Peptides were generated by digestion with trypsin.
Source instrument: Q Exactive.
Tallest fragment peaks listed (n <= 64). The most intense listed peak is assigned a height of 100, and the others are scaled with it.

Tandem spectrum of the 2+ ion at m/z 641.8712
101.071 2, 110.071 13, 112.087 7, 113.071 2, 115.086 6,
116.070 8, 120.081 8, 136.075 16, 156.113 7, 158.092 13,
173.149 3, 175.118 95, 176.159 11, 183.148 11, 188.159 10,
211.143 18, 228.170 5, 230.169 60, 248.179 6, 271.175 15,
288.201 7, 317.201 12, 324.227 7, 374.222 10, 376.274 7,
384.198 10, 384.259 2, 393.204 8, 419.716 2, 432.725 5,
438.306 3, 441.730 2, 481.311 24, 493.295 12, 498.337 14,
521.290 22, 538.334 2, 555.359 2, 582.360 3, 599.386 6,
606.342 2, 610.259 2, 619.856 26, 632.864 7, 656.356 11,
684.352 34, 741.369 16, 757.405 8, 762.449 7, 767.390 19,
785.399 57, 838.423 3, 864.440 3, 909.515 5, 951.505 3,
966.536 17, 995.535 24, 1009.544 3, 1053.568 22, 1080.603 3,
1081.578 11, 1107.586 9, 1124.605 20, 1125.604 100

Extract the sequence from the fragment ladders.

Precursor: m/z 641.8712; charge: 2+; neutral mass: 1281.728 Da.

y series, C-terminal end first, starting from the mass of water plus a proton (19.018):
y1 175.118: +156.100 = R
y2 288.201: +113.083 = L/I
y4 498.337: +210.136 = a gap that fits L/I + P (order open)
y5 599.386: +101.049 = T
y6 762.449: +163.063 = Y
y7 909.515: +147.066 = F
y8 966.536: +57.021 = G
Remaining mass between the last y ion and MH+: 316.20 = S with the terminal +229.16

b ladder (N-terminus first), start = proton (1.007):
b1 317.201: +316.194 = S with the terminal +229.16
b2 374.222: +57.021 = G
b3 521.290: +147.068 = F
b4 684.352: +163.062 = Y
b5 785.399: +101.047 = T
b7 995.535: +210.136 = a gap that fits L/I + P (order open)
Step from the last b ion to MH+ less water: 269.19 = a gap that fits L/I + R (order open)

Together the steps give [+229.1629]-SGFYT{210.136}LR, with each open stretch written as its mass. Any L could be I.

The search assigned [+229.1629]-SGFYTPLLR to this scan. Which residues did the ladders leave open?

PL weighs 210.137, for the gap of 210.136.
Total: 1281.728 Da calculated, 1281.728 Da from the precursor.

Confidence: high, 99%
Ions assigned: 112.087 imm R-NH3, 120.081 imm F, 136.075 imm Y, 158.092 y1-NH3, 175.118 y1, 183.148 int PL-CO, 211.143 int PL, 230.169 tag ion, 271.175 y2-NH3, 288.201 y2, 317.201 b1, 324.227 int PLL, 374.222 b2, 384.259 y3-NH3, 481.311 y4-NH3, 493.295 a3, 498.337 y4, 521.290 b3, 582.360 y5-NH3, 599.386 y5, 632.864 precursor-H2O^2, 656.356 a4, 684.352 b4, 757.405 a5, 762.449 y6, 767.390 b5-H2O, 785.399 b5, 864.440 b6-H2O, 909.515 y7, 966.536 y8, 995.535 b7